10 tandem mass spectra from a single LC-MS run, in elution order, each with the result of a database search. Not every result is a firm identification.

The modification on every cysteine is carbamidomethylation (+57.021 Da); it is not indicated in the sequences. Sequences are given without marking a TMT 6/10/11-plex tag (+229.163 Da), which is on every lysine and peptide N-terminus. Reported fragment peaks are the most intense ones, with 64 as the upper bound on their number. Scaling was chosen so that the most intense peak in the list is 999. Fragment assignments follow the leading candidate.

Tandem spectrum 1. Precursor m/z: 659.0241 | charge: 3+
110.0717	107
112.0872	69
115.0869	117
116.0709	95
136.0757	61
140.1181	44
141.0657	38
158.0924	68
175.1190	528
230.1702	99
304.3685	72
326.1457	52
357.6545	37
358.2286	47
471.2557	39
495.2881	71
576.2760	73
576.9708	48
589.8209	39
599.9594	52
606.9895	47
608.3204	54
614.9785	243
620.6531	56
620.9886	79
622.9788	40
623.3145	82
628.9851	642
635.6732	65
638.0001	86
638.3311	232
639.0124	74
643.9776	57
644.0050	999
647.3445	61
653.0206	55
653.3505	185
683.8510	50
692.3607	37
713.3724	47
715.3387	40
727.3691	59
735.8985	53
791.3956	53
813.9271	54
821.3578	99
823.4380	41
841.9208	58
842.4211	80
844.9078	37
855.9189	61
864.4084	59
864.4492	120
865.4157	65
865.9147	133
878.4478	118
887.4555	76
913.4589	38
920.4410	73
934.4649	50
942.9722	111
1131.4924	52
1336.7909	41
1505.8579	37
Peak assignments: nothing assigned
Suggested sequence: no confident match

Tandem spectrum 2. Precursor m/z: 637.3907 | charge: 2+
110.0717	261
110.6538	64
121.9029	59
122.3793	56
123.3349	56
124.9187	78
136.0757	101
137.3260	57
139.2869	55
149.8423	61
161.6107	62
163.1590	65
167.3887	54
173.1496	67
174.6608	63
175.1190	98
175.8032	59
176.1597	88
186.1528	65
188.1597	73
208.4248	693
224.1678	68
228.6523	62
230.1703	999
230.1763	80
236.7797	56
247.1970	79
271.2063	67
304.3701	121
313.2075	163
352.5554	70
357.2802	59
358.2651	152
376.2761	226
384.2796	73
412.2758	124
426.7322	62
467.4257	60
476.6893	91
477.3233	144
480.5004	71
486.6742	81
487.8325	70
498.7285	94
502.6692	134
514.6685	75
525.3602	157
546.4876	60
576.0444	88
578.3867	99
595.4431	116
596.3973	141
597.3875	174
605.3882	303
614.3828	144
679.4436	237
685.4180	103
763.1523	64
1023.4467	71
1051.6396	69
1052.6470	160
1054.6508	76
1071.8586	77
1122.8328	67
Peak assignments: nothing assigned
Suggested sequence: no peptide assigned

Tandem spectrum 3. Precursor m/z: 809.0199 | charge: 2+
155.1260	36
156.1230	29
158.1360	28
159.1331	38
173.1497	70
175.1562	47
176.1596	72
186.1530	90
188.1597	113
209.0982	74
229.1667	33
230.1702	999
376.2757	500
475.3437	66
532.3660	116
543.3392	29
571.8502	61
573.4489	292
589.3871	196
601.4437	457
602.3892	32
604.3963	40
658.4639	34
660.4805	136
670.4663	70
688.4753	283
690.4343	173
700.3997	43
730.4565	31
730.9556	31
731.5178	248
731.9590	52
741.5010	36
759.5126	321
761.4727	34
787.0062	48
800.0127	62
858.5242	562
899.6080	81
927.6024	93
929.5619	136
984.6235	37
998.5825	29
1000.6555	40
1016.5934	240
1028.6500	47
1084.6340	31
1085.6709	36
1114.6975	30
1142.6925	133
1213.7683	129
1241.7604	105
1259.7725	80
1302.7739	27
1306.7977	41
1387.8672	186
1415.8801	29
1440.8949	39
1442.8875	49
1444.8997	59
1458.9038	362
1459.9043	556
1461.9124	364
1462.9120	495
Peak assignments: nothing assigned
Suggested sequence: not identified

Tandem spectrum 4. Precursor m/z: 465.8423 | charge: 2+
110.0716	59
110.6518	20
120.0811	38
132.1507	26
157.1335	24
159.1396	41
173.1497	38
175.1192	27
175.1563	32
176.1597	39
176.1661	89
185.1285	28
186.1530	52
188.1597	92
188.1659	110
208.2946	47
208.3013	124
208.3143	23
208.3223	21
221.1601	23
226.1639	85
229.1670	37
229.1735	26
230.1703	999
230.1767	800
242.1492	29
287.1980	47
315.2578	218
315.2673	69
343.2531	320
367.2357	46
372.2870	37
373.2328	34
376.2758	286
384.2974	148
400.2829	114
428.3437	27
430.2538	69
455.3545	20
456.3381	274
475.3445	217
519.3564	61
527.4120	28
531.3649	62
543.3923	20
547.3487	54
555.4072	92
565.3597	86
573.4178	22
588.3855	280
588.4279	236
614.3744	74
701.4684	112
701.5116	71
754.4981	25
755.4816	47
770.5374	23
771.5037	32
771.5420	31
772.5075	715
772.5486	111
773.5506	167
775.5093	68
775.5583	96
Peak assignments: nothing assigned
Suggested sequence: none found

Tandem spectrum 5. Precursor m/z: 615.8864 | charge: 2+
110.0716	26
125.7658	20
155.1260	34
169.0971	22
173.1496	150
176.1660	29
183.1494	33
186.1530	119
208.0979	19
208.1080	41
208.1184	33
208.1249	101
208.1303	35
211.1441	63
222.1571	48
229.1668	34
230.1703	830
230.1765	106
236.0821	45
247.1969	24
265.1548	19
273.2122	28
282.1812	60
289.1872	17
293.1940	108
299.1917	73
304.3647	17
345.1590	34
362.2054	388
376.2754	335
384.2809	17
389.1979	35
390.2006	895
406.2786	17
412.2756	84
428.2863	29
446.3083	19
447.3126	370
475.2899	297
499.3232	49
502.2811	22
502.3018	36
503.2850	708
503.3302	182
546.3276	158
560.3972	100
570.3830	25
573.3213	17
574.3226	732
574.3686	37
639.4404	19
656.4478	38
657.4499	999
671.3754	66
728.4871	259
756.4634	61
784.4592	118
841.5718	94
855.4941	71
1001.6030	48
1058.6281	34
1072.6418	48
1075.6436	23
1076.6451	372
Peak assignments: nothing assigned
Suggested sequence: no peptide assigned

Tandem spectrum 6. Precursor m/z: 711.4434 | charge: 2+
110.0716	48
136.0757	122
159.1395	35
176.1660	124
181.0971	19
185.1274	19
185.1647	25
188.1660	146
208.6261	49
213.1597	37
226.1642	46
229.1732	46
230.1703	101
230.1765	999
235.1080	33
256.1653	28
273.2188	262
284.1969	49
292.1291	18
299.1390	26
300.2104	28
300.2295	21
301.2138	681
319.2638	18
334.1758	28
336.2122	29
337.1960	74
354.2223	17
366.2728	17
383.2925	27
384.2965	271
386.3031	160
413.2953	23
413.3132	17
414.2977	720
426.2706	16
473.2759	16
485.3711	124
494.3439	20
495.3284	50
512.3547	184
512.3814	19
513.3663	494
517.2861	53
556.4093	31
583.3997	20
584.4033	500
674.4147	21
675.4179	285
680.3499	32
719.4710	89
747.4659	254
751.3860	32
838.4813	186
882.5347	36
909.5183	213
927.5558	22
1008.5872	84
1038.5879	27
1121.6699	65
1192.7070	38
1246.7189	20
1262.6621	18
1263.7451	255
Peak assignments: nothing assigned
Suggested sequence: no confident match

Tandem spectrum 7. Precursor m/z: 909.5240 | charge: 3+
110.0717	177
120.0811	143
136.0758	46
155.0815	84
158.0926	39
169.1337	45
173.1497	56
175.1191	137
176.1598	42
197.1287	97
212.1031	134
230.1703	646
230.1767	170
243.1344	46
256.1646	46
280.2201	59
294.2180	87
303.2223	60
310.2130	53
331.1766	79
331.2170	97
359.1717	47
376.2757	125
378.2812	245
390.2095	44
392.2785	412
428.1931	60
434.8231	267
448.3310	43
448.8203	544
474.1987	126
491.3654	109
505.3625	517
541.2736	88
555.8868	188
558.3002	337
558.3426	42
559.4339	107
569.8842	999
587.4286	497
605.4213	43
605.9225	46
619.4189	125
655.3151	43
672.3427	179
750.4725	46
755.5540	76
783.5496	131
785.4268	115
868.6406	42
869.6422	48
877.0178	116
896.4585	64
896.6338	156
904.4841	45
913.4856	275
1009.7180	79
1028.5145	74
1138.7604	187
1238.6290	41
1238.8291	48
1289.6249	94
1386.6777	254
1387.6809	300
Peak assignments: nothing assigned
Suggested sequence: not identified

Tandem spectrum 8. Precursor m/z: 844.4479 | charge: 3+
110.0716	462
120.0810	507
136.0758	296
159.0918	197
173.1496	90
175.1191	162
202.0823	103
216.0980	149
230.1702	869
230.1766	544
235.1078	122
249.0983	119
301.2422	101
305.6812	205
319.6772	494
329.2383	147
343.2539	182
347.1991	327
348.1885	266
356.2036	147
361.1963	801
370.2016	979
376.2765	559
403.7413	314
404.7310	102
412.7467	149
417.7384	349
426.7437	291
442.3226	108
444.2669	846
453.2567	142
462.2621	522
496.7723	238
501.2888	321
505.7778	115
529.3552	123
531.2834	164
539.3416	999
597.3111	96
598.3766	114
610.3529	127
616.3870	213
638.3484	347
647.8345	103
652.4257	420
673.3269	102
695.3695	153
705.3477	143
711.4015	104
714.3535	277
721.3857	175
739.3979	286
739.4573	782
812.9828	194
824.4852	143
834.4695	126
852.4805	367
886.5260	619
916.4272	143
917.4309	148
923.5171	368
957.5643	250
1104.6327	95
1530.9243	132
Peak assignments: 376.2765: y1, 539.3416: y2, 711.4015: y4, 356.2036: y4 2+, 404.7310: y5 2+, 496.7723: y7 2+, 610.3529: y9 2+, 347.1991: y4-H2O 2+, 647.8345: b11-H2O 2+, 120.0810: imm(F), 136.0758: imm(Y)
Suggested sequence: FSTTTSSSGRARAPSPGDYK - toss-up

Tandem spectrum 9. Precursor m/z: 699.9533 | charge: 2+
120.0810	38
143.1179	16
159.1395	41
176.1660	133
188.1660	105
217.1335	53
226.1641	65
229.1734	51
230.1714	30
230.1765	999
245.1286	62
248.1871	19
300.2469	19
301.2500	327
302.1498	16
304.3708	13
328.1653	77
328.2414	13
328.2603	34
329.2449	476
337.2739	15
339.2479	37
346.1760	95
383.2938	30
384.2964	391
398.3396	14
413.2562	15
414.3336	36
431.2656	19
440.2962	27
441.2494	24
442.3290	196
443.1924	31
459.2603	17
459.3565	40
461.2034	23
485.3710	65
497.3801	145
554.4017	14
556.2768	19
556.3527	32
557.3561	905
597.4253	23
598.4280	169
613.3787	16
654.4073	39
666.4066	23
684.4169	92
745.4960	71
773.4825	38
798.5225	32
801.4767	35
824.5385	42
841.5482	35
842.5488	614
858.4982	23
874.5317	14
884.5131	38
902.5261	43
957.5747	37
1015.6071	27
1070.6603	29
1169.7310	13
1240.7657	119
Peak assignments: nothing assigned
Suggested sequence: unassigned

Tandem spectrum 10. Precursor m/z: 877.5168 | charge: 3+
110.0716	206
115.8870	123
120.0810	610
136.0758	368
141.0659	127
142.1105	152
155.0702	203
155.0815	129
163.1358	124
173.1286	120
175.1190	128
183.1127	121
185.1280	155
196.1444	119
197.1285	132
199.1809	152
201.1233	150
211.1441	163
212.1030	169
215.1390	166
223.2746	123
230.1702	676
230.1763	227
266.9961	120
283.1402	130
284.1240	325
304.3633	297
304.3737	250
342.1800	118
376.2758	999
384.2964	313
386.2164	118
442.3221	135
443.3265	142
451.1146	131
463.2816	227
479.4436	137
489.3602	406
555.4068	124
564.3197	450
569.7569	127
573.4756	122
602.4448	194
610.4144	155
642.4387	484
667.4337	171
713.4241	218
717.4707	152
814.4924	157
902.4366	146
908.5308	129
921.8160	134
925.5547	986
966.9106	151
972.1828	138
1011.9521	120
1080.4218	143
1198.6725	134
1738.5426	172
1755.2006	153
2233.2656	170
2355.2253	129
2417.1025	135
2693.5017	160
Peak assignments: 376.2758: y1, 489.3602: y2, 602.4448: y3, 717.4707: y4, 442.3221: b2, 555.4068: b3, 642.4387: b4, 925.5547: b7, 1198.6725: b10, 284.1240: int. PAD, 120.0810: imm(F), 230.1702: whole tag
Suggested sequence: LVLSPADMAAVFINLEDLIK - very likely
Calculated monoisotopic mass: 2629.5170 Da | Error: +4.4 ppm

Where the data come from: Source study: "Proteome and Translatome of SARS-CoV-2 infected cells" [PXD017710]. organism=Homo sapiens. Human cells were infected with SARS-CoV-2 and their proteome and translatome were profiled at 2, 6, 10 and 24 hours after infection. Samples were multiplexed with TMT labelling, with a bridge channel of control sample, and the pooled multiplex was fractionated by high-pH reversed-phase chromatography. Sample details: run type: fraction series; material: cells; fraction: 7. The sample was digested using trypsin. Instrument = Q Exactive HF; fragmentation = HCD.